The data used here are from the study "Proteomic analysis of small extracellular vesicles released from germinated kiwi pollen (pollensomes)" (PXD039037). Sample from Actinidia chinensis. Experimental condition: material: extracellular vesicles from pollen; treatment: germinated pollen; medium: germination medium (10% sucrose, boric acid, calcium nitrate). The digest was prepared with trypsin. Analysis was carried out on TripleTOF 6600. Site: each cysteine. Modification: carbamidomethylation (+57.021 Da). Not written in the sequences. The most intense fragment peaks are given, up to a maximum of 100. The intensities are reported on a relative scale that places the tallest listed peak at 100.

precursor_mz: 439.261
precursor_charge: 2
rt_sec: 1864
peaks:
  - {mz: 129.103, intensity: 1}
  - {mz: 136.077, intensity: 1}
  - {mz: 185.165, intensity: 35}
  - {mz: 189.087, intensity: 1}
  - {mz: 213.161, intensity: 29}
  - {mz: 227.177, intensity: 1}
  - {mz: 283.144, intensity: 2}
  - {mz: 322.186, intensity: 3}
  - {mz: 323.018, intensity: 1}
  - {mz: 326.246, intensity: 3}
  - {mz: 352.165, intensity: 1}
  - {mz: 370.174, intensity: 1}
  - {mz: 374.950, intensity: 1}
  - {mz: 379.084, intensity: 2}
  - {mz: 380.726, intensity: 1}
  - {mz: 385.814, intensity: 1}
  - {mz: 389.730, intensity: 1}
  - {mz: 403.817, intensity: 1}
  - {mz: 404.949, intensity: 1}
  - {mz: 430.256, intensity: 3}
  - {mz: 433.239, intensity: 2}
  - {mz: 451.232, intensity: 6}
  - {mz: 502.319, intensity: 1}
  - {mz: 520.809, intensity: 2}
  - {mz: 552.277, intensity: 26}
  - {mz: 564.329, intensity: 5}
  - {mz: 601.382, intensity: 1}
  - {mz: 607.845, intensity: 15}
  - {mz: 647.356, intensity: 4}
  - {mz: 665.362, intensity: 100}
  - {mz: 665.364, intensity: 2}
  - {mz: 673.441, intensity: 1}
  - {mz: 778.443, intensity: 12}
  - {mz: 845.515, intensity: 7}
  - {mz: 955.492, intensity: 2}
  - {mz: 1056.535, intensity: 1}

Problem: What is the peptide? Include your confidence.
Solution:
#1 VLLTEFR (confidence 99%)

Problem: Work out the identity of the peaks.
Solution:
185.165 → a2
213.161 → b2
227.177 → int. LL
322.186 → y2
326.246 → b3
380.726 → y6-H2O 2+
389.730 → y6 2+
430.256 → precursor-H2O 2+
451.232 → y3
552.277 → y4
647.356 → y5-H2O
665.362 → y5
778.443 → y6

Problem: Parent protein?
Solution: 26S proteasome non-ATPase regulatory subunit 8 A like (CEY00_Acc16398, A0A2R6QIZ5), residues 36 to 42; number of other genes with the same peptide: 2.

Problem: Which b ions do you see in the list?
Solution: b2 and b3.

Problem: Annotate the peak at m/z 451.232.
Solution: The peak at m/z 451.232 is the ion y3, which here means the last 3 residues (EFR), charge 1+.